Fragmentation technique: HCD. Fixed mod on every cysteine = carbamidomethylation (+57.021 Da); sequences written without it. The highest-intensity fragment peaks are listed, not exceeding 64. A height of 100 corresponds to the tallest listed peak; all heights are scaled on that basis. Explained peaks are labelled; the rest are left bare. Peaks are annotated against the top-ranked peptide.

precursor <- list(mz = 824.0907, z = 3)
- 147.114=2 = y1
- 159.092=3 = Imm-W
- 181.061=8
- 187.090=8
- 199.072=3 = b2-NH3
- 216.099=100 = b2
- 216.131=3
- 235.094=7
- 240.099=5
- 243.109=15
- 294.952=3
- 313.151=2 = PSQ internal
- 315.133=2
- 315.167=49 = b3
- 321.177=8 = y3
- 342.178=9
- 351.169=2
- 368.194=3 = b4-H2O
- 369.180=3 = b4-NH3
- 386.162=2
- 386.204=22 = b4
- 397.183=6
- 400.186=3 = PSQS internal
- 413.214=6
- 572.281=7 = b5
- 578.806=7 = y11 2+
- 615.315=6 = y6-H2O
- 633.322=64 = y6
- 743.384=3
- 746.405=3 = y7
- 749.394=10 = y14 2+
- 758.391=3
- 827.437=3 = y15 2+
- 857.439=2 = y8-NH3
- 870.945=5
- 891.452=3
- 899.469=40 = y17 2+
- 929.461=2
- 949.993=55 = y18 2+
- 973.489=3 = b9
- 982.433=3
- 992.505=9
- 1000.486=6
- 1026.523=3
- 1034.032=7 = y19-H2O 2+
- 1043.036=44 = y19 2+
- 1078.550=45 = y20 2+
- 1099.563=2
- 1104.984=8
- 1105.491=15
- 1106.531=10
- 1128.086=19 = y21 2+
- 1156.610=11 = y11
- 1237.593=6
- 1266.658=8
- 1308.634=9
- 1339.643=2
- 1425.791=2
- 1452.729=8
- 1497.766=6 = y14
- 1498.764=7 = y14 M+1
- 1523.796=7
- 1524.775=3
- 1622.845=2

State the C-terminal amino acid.
K = lysine.

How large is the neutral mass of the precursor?
With 1.00728 as the proton mass, (m/z − 1.00728) × 3 = 2469.250 Da.

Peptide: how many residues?
23 residues long.

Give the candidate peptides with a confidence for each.
- SQVAWTGSRPPFPGQQIPSQSSK | 0.99

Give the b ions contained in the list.
b2, b3, b4, b5 and b9.

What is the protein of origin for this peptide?
Aryl hydrocarbon receptor nuclear translocator 2 (ARNT2, Q9HBZ2), residues 570 to 592.